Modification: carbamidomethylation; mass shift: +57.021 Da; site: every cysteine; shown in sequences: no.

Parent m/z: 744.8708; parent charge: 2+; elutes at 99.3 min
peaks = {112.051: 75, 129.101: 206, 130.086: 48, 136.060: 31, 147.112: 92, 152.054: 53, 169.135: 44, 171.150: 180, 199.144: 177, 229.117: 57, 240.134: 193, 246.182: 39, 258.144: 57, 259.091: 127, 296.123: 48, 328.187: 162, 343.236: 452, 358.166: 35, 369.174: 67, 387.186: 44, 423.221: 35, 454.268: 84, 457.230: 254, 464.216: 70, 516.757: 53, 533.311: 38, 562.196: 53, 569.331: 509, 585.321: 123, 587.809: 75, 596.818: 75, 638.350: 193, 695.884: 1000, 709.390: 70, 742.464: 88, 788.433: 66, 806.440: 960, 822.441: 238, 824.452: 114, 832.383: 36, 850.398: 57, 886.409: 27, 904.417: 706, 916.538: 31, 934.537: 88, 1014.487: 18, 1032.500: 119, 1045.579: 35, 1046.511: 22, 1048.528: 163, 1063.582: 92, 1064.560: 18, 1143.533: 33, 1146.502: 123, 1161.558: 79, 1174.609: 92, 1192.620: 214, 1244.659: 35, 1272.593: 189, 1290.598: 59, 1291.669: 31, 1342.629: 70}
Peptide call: VVEEKPAS[Phospho]PEPVK
Chance of being right: 0.99
Lower-ranked matches: none
Modifications: phosphorylation on S8
Monoisotopic mass: 1487.7273 Da
Error: -0.2 ppm
Intensity explained: 87%
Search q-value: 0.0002
Observed mass: 1487.727 Da
Residues whose order the peaks leave open: P6-S8, P9-E10
Ion assignments: {"y1-18": 129.101, "y1-17": 130.086, "y1": 147.112, "a2": 171.150, "b2": 199.144, "VE internal": 229.117, "EK-18 internal": 240.134, "y2": 246.182, "EK internal": 258.144, "EE internal": 259.091, "b3": 328.187, "y3": 343.236, "EEK-18 internal": 369.174, "EEK internal": 387.186, "PEPV internal": 423.221, "y4-18": 454.268, "b4": 457.230, "y9^2": 516.757, "y5": 569.331, "b5": 585.321, "y11-98^2": 596.818, "y6-98": 638.350, "prec-98^2": 695.884, "y7-98": 709.390, "y8-98": 806.440, "b8-98": 822.441, "y8-18": 886.409, "y8": 904.417, "y9-98": 934.537, "y9-18": 1014.487, "y9": 1032.500, "b10-98": 1048.528, "y10-98": 1063.582, "y10-18": 1143.533, "b10": 1146.502, "y10": 1161.558, "y11-98": 1192.620, "b12-98": 1244.659, "y11-18": 1272.593, "y11": 1290.598, "y12-98": 1291.669, "b12": 1342.629}

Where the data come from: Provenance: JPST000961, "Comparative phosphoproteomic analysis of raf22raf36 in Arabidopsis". The sample analysed here came from Arabidopsis thaliana. Proteolytic enzyme: trypsin. MS/MS acquired on TripleTOF 5600.